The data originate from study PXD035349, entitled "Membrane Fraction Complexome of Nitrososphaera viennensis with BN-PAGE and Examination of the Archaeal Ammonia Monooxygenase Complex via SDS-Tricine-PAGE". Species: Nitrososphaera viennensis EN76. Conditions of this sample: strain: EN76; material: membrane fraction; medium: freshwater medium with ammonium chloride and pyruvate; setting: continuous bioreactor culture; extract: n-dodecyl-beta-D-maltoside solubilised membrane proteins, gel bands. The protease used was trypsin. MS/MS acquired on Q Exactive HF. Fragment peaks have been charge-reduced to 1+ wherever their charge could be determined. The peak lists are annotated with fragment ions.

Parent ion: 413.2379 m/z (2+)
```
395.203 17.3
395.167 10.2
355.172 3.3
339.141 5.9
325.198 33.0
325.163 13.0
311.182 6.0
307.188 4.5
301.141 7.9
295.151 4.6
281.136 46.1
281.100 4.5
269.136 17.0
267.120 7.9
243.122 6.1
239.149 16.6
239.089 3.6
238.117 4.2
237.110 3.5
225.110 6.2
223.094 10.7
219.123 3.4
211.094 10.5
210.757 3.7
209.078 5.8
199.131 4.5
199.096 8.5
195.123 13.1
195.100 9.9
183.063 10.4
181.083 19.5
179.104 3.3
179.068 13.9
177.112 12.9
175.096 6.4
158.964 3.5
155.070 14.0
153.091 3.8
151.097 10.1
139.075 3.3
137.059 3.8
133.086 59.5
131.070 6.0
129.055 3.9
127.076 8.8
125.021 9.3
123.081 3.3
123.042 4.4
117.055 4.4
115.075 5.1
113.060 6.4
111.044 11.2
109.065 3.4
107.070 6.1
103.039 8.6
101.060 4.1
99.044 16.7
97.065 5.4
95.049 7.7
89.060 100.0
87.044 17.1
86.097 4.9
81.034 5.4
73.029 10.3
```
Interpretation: unassigned
Observed mass: 824.461 Da